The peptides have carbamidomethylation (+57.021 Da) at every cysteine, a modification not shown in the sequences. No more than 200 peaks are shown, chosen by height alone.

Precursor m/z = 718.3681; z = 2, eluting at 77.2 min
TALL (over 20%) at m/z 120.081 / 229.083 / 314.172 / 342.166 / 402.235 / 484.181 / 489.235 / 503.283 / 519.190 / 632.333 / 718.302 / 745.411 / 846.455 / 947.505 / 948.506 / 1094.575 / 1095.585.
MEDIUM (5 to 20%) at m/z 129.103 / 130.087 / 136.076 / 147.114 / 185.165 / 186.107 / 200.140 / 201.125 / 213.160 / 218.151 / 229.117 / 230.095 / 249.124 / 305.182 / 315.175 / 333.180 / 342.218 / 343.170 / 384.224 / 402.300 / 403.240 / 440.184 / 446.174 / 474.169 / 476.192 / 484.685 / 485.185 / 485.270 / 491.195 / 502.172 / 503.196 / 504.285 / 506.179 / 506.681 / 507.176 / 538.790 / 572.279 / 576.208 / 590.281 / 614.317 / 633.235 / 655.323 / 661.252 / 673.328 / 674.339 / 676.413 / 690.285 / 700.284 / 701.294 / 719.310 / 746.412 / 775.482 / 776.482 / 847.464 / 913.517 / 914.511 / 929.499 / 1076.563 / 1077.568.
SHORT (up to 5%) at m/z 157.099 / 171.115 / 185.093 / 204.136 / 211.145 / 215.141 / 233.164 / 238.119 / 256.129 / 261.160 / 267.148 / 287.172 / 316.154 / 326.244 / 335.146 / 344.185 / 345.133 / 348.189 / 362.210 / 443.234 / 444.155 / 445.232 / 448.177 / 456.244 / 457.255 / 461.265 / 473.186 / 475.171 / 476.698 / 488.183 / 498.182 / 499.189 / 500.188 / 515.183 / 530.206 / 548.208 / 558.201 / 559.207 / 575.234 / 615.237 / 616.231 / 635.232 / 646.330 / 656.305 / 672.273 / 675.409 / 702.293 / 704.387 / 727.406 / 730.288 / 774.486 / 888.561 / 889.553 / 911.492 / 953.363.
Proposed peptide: (ac)-ADLFTTIETPSAK
Probability: 0.99
Modifications: acetylation on the N-terminus
Elemental formula: C64H102N14O23
Explained intensity: 55%
Bond coverage: 10 of 12
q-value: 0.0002
Protein's organism: Aspergillus oryzae
Interpreted peaks: [(120.081, "imm(F)"), (129.103, "y1-18"), (130.087, "y1-17"), (147.114, "y1"), (157.099, "internal PS-28"), (185.093, "internal PS"), (200.140, "y2-18"), (201.125, "y2-17"), (215.141, "internal TI"), (218.151, "y2"), (229.083, "b2"), (229.117, "internal DL"), (233.164, "internal LF-28"), (238.119, "internal PSA-18"), (249.124, "internal FT"), (256.129, "internal PSA"), (261.160, "internal LF"), (287.172, "y3-18"), (305.182, "y3"), (314.172, "a3"), (315.175, "a3+i"), (342.166, "b3"), (343.170, "b3+i"), (344.185, "internal TIE"), (362.210, "internal LFT"), (384.224, "y4-18"), (402.235, "y4"), (403.240, "y4+i"), (445.232, "internal TTIE"), (485.270, "y5-18"), (489.235, "b4"), (503.283, "y5"), (504.285, "y5+i"), (538.790, "y10-18(2+)"), (590.281, "b5"), (614.317, "y6-18"), (727.406, "y7-18"), (745.411, "y7"), (746.412, "y7+i"), (846.455, "y8"), (847.464, "y8+i"), (929.499, "y9-18"), (947.505, "y9"), (948.506, "y9+i"), (1076.563, "y10-18"), (1077.568, "y10-18+i"), (1094.575, "y10"), (1095.585, "y10+i")]

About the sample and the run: Species in the dataset: Lathyrus oleraceus and Aspergillus oryzae RIB40. Aqueous extracts of colonized peas; SDC lysis, TCEP/CAA reduction-alkylation, Lys-C/trypsin digestion, C18 cleanup; nanoLC C18 85 min gradient, Orbitrap Exploris 480 DDA HCD, technical triplicates. The sample: material: aqueous extract of colonized pea; time: 7 days; medium: whole yellow pea (solid-state fermentation). Proteolytic enzyme: trypsin. Mass spectrometer used: Orbitrap Exploris 480.